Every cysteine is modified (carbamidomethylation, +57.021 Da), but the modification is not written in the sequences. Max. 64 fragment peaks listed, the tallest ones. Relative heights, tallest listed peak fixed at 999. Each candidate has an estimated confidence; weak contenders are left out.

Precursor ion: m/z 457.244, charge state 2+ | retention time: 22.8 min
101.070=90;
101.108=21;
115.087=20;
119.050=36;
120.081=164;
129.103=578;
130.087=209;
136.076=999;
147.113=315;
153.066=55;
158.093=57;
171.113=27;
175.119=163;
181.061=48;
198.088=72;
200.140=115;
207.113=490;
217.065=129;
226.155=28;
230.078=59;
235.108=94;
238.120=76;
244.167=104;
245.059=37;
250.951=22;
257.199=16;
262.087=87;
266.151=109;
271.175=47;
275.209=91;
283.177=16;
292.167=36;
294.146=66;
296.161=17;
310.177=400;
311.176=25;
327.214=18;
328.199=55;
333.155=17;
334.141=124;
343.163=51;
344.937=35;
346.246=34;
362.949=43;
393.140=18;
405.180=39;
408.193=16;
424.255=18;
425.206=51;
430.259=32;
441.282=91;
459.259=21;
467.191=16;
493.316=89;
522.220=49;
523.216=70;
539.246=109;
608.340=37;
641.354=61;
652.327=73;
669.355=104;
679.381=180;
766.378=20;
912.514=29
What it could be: {"AYADFAKK": 0.99}
PTMs: none | Chemical formula: C43H64N10O12 | Monoisotopic mass: 912.4705 Da | Bond coverage: 6 of 7 | Protein match: ABC transporter, solute-binding protein (FUT82_03720, A0A0B7H298) | Measured neutral mass: 912.473 Da | Residues whose order the peaks leave open: A1-Y2
Interpreted peaks:
101.070=90 n/a;
101.108=21 immonium K;
115.087=20 n/a;
119.050=36 n/a;
120.081=164 immonium F;
129.103=578 y1-H2O;
130.087=209 y1-NH3;
136.076=999 immonium Y;
147.113=315 y1;
153.066=55 n/a;
158.093=57 n/a;
171.113=27 n/a;
175.119=163 n/a;
181.061=48 n/a;
198.088=72 n/a;
200.140=115 int(AK);
207.113=490 a2;
217.065=129 n/a;
226.155=28 n/a;
230.078=59 n/a;
235.108=94 b2;
238.120=76 n/a;
244.167=104 n/a;
245.059=37 n/a;
250.951=22 n/a;
257.199=16 y2-H2O;
262.087=87 n/a;
266.151=109 n/a;
271.175=47 n/a;
275.209=91 y2;
283.177=16 n/a;
292.167=36 n/a;
294.146=66 n/a;
296.161=17 y5-NH3(2+);
310.177=400 n/a;
311.176=25 n/a;
327.214=18 n/a;
328.199=55 n/a;
333.155=17 n/a;
334.141=124 int(ADF);
343.163=51 n/a;
344.937=35 n/a;
346.246=34 y3;
362.949=43 n/a;
393.140=18 n/a;
405.180=39 int(ADFA);
408.193=16 n/a;
424.255=18 n/a;
425.206=51 n/a;
430.259=32 n/a;
441.282=91 n/a;
459.259=21 n/a;
467.191=16 n/a;
493.316=89 y4;
522.220=49 n/a;
523.216=70 n/a;
539.246=109 n/a;
608.340=37 y5;
641.354=61 n/a;
652.327=73 n/a;
669.355=104 n/a;
679.381=180 y6;
766.378=20 n/a;
912.514=29 n/a

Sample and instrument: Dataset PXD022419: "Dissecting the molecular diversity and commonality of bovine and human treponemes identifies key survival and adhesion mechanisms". Proteins were cut into peptides with trypsin. Recorded on Q Exactive.